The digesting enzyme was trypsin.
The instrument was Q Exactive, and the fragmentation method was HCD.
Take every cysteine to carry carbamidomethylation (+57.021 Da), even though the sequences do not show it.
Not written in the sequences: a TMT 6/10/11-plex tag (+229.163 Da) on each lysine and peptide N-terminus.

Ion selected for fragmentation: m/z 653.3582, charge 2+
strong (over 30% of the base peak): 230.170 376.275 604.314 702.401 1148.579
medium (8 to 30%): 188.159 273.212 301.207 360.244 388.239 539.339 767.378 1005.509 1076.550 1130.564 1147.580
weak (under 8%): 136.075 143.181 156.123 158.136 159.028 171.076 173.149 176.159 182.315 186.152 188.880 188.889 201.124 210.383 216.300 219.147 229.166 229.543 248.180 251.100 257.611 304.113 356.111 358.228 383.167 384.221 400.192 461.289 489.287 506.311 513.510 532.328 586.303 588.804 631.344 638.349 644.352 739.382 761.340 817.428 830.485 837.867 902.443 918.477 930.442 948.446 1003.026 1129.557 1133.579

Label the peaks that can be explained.
m/z 376.275: y1
m/z 539.339: y2
m/z 702.401: y3
m/z 817.428: y4
m/z 918.477: y5
m/z 1005.509: y6
m/z 301.207: b1
m/z 388.239: b2
m/z 489.287: b3
m/z 604.314: b4
m/z 767.378: b5
m/z 930.442: b6
m/z 586.303: b4-H2O
m/z 273.212: a1
m/z 360.244: a2
m/z 461.289: a3
m/z 739.382: a5
m/z 902.443: a6
m/z 644.352: precursor-H2O²⁺
m/z 304.113: internal STD
m/z 136.075: immonium Y
m/z 230.170: intact tag

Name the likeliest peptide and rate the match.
{"ASTDYYK": "99%"}

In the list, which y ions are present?
y1, y2, y3, y4, y5 and y6.